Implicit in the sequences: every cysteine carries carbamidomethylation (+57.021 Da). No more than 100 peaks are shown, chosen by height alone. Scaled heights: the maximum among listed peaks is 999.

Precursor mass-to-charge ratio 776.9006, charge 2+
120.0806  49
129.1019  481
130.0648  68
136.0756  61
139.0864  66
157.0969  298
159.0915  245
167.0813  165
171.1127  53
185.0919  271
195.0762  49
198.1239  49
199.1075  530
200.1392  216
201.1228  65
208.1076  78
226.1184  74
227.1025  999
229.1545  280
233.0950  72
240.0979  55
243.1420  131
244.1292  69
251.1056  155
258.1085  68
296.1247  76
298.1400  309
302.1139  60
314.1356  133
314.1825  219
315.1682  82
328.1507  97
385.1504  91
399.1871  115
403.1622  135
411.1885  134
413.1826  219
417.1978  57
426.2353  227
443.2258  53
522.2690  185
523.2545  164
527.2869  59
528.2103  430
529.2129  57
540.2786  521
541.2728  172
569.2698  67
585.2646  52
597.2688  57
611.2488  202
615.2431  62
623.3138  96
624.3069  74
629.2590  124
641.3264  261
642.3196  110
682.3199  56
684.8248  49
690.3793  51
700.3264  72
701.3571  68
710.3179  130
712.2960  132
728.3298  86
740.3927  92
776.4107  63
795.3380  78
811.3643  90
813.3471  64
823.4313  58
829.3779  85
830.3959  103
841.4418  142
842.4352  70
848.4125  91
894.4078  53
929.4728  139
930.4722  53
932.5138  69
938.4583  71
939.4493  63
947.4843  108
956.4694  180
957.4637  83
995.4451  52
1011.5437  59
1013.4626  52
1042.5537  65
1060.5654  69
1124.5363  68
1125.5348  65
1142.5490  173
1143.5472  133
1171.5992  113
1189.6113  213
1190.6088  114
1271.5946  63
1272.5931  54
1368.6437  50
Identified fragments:
* 136.0756 = imm Y
* 233.0950 = y2-H2O+
* 240.0979 = b2-H2O+
* 251.1056 = y2+
* 258.1085 = b2+
* 403.1622 = b3-H2O+
* 522.2690 = b9-NH3++
* 701.3571 = b6-H2O+
* 830.3959 = b7-H2O+
* 848.4125 = b7+
* 929.4728 = b8-H2O+
* 930.4722 = b8-H2O+ 13C
* 947.4843 = b8+
* 1042.5537 = b9-H2O+
* 1060.5654 = b9+
* 1171.5992 = b10-H2O+
* 1189.6113 = b10+
* 1190.6088 = b10+ 13C
Possible peptides:
#1 EQYGKIEVIEIMT (prob. 90%)
Mods: none; Chemical formula: C69H113N15O23S; Precursor error: +0.8 ppm; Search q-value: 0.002; Specificity: one end was not made by the enzyme; Order taken from the database: E1-Q2, Y3-E7, M12-T13

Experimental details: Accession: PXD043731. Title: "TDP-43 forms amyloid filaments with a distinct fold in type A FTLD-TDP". The sample material stems from Homo sapiens. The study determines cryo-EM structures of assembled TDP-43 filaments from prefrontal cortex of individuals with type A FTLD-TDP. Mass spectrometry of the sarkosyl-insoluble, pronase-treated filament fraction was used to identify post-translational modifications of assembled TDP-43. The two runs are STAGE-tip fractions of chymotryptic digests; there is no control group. Protein digestion was performed with chymotrypsin. Spectra were acquired by HCD fragmentation; the instrument was Orbitrap Eclipse.